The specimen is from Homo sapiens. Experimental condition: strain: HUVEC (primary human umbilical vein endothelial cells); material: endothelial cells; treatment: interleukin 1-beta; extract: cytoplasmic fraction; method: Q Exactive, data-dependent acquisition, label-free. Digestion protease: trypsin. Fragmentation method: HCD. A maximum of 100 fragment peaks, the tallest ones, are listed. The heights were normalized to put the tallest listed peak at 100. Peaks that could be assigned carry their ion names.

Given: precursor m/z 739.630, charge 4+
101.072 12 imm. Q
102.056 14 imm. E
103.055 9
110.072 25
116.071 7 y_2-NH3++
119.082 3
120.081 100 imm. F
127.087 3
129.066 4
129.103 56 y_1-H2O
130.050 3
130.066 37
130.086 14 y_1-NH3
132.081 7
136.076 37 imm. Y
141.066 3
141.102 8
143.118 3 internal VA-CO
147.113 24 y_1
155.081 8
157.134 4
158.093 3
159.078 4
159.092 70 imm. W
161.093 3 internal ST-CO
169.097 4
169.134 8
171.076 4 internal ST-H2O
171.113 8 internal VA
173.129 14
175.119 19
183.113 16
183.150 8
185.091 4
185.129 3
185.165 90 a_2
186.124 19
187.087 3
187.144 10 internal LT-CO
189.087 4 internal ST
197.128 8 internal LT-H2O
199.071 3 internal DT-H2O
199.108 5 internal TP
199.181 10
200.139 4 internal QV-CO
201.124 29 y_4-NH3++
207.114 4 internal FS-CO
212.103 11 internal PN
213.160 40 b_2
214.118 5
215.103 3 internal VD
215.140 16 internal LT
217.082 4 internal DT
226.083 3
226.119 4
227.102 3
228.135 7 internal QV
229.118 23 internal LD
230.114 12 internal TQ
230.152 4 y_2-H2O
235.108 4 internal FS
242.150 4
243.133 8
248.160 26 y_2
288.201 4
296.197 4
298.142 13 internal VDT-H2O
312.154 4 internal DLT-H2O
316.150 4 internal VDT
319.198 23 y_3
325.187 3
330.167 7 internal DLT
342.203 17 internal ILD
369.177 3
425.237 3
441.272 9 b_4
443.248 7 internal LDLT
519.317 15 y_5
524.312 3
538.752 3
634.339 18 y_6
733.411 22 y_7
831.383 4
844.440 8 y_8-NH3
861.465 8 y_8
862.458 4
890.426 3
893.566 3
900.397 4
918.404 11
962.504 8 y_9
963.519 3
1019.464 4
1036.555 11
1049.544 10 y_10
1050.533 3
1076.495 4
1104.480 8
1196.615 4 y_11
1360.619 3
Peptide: VILDLTPNYRGENSWFSTQVDTVATK with an M+1 precursor
Match confidence: 90%
Source protein: Amino acid transporter heavy chain SLC3A2 (SLC3A2, P08195); Location: 304-329; Species: Homo sapiens; Residues whose order the peaks leave open: V1-I2, L3-D4, L5-W15, T22-V23